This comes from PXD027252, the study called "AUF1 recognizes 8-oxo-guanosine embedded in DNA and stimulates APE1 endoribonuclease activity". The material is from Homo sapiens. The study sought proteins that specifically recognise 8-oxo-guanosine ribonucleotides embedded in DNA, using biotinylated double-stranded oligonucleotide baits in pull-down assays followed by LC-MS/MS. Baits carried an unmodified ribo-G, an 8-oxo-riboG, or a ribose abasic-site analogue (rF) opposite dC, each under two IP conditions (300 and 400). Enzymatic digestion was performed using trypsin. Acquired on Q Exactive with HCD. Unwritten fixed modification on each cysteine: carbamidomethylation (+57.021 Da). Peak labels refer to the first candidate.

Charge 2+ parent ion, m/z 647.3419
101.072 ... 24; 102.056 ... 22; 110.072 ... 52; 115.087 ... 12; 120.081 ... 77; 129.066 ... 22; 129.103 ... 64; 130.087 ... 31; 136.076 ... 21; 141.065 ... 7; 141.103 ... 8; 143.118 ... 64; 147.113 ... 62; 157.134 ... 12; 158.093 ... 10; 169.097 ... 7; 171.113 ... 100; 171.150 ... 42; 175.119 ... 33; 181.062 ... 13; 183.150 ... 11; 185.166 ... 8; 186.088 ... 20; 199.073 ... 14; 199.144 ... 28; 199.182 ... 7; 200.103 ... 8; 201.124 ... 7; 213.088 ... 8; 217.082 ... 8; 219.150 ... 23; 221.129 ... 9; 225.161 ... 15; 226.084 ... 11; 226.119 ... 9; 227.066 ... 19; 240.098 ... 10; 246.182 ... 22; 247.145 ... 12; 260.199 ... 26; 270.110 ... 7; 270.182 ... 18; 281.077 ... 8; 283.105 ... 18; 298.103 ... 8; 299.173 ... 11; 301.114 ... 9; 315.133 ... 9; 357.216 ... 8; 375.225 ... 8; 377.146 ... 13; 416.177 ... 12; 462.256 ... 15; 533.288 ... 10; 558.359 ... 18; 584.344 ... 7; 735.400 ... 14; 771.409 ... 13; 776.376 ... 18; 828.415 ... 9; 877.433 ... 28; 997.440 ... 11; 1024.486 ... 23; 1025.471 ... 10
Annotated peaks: y_1 +K (147.113), y_2 +V (246.182), y_3 +E (375.225), y_4 +S (462.256), y_5 +A (533.288), y_7 +EN (776.376), y_8 +T (877.433), y_9 +F (1024.486), b_2 +VA (171.113), b_3 +V (270.182), y_1-H2O (129.103), y_1-NH3 (130.087), y_3-H2O (357.216), a_2 (143.118), int. ENA (315.133), int. TENA (416.177), immonium E (102.056), immonium F (120.081)
Top hit: VAVFTENASEVK, probability 0.99
Modifications: none
Monoisotopic mass: 1292.6612 Da
Cleavages seen: 9 of 11
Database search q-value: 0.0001
Source protein: Large ribosomal subunit protein uL1m (MRPL1, Q9BYD6)
Location: 157-168
Precursor neutral mass: 1292.669 Da